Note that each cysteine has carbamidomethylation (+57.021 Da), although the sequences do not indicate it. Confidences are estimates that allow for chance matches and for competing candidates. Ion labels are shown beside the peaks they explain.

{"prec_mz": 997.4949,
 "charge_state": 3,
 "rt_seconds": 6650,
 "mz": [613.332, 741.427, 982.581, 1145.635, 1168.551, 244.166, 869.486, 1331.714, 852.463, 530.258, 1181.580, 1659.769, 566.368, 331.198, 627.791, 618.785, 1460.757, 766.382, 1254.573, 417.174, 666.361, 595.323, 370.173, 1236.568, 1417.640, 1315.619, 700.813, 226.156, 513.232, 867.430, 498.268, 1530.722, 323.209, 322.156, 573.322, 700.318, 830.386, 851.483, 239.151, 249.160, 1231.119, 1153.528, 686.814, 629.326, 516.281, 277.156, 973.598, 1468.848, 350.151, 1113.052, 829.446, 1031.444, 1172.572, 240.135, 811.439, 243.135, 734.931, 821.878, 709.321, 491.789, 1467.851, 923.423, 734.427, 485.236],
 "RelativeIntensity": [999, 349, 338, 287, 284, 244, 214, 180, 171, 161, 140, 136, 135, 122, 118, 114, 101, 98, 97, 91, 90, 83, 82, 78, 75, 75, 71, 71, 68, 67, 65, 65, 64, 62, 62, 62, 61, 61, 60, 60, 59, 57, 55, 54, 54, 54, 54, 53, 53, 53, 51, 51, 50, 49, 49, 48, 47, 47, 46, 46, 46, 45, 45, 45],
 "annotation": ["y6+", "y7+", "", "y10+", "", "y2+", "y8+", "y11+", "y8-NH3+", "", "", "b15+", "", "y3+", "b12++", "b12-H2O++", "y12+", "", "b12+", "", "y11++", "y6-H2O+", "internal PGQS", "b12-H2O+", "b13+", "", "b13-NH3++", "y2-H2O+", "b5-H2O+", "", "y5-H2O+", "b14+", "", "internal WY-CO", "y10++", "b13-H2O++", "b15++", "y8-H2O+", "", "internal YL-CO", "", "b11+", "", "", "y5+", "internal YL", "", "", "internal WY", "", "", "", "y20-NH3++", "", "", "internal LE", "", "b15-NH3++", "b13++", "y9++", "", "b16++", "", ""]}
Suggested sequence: SSQS[Formyl]IVHTNGNTYLEWYLQKPGQSPK
ID confidence: 25%
Alternatives: S[Formyl]SQSIVHTNGNTYLEWYLQKPGQSPK (confidence 25%); SS[Formyl]QSIVHTNGNTYLEWYLQKPGQSPK (confidence 25%); SSQSIVHT[Formyl]NGNTYLEWYLQKPGQSPK (confidence 10%)
Same sequence; the site is what is uncertain.

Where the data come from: The peptides come from proteins digested with trypsin. Instrument: Q Exactive HF; fragmentation: HCD.